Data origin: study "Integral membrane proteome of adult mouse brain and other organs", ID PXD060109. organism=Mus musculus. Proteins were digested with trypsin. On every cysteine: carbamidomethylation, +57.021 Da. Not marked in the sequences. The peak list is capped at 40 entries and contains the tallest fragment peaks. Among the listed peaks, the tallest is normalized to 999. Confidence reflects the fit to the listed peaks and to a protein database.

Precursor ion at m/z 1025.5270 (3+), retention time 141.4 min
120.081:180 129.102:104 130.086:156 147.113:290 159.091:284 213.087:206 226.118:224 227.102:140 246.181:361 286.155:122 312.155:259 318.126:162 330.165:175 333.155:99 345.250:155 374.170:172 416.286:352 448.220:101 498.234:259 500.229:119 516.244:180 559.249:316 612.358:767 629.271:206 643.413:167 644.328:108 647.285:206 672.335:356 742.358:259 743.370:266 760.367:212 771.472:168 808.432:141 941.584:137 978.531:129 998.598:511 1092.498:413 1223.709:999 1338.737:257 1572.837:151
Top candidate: ETVWMLPEFGQLASFDPQGGLQNIAVVK 0.99
Modifications: none | Mass error: +0.3 ppm | Matched intensity: 87% | Protein match: H-2 class II histocompatibility antigen, A-B alpha chain (H2-Aa, P14434) | Location: 67-94 | Organism: Mus musculus | Observed mass: 3073.559 Da
Peaks accounted for:
120.081 F immonium
129.102 y(1)-H2O
130.086 y(1)-NH3
147.113 y(1)
159.091 W immonium
213.087 b(2)-H2O
226.118 int(PQ)
227.102 int(PE)
246.181 y(2)
286.155 int(VW)
312.155 b(3)-H2O
318.126 int(WM)
330.165 b(3)
333.155 int(FGQ)
345.250 y(3)
374.170 int(PEF)
416.286 y(4)
498.234 b(4)-H2O
516.244 b(4)
559.249 int(PEFGQ)
612.358 y(12)(2+)
629.271 b(5)-H2O
643.413 y(6)
647.285 b(5)
672.335 int(PEFGQL)
742.358 b(6)-H2O
760.367 b(6)
771.472 y(7)
941.584 y(9)
998.598 y(10)
1223.709 y(12)
1338.737 y(13)
1572.837 y(15)